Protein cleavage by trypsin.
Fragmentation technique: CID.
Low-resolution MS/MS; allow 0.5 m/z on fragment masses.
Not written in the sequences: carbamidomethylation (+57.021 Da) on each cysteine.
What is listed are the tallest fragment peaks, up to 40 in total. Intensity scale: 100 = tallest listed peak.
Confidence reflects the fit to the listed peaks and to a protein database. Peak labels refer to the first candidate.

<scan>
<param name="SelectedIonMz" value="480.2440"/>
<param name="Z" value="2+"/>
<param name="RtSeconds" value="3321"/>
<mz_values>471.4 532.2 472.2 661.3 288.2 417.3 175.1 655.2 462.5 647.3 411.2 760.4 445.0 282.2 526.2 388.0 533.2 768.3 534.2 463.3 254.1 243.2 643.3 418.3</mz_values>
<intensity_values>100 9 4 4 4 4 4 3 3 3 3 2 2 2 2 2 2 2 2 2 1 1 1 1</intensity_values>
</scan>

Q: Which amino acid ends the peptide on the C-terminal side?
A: It is arginine (R).

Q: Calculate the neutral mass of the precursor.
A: 958.473 Da, from (m/z − 1.00728) × 2.

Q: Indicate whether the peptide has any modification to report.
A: Negative.

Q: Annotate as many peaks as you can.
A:
- y1, 175.1
- b3-NH3, 282.2
- y2, 288.2
- b4-NH3, 411.2
- y3, 417.3
- y3+i, 418.3
- precursor-H2O²⁺, 471.4
- b5-NH3, 526.2
- y4, 532.2
- y4+i, 533.2
- b6-NH3, 655.2
- y5, 661.3
- b7-NH3, 768.3

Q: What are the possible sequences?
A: QGLEDEIR
Match probability: 99%
Next best: none close

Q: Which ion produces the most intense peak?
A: You are looking at precursor-H2O²⁺ at m/z 471.4, which corresponds to the whole peptide after loss of water.

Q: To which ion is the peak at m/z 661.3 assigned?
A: Peak m/z 661.3 -> y5: the last 5 residues (EDEIR), charge 1+.

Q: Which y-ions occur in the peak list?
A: y1, y2, y3, y4 and y5.